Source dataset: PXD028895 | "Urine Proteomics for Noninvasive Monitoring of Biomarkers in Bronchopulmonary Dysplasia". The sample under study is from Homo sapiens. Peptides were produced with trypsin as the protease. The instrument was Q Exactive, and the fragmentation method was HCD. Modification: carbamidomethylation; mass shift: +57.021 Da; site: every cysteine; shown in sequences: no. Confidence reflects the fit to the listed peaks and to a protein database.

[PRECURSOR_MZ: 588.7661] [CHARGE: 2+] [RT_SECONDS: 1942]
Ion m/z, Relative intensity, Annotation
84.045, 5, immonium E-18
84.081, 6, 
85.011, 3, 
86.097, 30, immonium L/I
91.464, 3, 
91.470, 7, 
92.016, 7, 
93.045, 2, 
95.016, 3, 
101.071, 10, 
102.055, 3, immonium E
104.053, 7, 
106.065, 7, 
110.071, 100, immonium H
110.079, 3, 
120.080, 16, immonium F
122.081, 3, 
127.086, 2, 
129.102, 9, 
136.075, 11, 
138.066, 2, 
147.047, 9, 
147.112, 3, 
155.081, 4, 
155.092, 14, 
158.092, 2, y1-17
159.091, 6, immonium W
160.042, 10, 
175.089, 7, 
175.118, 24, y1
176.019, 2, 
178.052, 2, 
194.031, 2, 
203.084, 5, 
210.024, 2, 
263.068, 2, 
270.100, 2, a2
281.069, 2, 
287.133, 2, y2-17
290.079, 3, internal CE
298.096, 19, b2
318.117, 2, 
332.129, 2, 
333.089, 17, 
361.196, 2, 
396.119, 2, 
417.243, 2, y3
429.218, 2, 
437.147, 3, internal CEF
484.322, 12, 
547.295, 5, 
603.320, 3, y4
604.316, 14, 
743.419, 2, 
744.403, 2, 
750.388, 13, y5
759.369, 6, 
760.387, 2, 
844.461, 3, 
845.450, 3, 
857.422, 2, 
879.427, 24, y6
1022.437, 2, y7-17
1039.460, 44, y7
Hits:
* HCEFWLER (high)
PTMs: only the fixed ones
Formula: C53H73N15O14S
Precursor error: -0.5 ppm
Explained intensity: 57%
Backbone bonds with an ion: 6 of 7
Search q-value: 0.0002
Taxon: Homo sapiens
Order not fixed by the main ion series: L6-E7